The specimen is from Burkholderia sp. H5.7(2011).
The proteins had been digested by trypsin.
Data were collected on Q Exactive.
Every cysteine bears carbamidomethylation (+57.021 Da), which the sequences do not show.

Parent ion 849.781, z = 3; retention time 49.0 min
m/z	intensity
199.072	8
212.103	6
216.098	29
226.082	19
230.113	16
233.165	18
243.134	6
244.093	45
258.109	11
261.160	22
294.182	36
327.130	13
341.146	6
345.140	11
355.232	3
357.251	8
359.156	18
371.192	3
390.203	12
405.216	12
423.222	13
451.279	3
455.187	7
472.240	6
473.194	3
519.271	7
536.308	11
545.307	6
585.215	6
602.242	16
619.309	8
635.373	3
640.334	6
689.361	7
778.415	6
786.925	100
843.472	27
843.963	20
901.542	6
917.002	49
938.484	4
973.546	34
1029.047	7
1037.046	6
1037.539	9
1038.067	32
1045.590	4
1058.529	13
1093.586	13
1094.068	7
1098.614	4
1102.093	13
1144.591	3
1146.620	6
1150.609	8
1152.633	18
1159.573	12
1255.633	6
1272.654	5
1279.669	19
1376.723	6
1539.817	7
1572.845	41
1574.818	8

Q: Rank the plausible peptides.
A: NETQEIFIPVGDRLGNEVIEFK (99%)

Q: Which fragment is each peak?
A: 212.103 is TQ-H2O internal | 216.098 is a2 | 226.082 is b2-H2O | 230.113 is TQ internal | 233.165 is IF-CO internal | 243.134 is EI internal | 244.093 is b2 | 258.109 is QE internal | 261.160 is IF internal | 294.182 is y2 | 327.130 is b3-H2O | 341.146 is ETQ-H2O internal | 345.140 is b3 | 359.156 is ETQ internal | 371.192 is QEI internal | 390.203 is EIF internal | 405.216 is y3-H2O | 423.222 is y3 | 455.187 is b4-H2O | 472.240 is TQEI internal | 473.194 is b4 | 536.308 is y4 | 585.215 is b5-NH3 | 602.242 is b5 | 635.373 is y5 | 778.415 is y14-NH3(2+) | 786.925 is y14(2+) | 843.472 is y15(2+) | 917.002 is y16(2+) | 973.546 is y17(2+) | 1029.047 is y18-H2O(2+) | 1038.067 is y18(2+) | 1093.586 is y19-NH3(2+) | 1102.093 is y19(2+) | 1152.633 is y20(2+) | 1376.723 is y12 | 1572.845 is y14

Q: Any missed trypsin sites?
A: 1 missed: after R13.